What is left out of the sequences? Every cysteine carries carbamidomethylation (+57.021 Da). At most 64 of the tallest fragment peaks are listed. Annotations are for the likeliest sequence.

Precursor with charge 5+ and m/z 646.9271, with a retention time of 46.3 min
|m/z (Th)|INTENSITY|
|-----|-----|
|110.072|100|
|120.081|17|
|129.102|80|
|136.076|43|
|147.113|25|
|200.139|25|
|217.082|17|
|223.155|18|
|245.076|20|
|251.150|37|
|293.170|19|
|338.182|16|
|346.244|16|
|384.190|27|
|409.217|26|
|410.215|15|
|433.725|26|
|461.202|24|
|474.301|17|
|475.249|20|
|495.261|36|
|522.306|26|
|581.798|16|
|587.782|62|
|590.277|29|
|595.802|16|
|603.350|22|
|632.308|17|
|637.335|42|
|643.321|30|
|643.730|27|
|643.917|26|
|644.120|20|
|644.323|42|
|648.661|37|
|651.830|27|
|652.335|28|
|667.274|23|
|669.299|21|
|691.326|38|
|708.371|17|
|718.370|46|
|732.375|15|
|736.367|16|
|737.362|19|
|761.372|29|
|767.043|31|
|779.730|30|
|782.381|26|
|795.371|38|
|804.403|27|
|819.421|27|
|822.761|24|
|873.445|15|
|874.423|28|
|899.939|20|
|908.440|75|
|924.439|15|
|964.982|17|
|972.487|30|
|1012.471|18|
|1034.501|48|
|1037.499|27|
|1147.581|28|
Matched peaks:
147.11 y1
475.25 y4
590.28 y5
691.33 y6
804.40 y7
1034.50 y9
1147.58 y10
908.44 y16^2+
964.98 y17^2+
779.73 y21^3+
129.10 b2^2+
632.31 b5
795.37 b6
651.83 b11^2+
708.37 b12^2+
200.14 y2-H2O
643.32 prec-H2O^5+
338.18 internal SLH
409.22 internal ASLH
461.20 internal PTFD
669.30 internal PTFDAH
110.07 immonium H
120.08 immonium F
136.08 immonium Y
652.34 b11^2+ iso1
Top hit: KKMDEYVASLHLPTFDAHLTELTDEQAK (prob. 0.90)
Modifications: none
Elemental formula: C143H224N36O47S
Monoisotopic mass: 3229.5965 Da
Error: +0.8 ppm
Matched intensity: 46%
Species: Homo sapiens
Precursor neutral mass: 3229.599 Da
Order taken from the database: M3-E5, A8-H11, P13-H18, T20-E21, E25-A27

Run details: Sample origin: Homo sapiens. These are HCD spectra.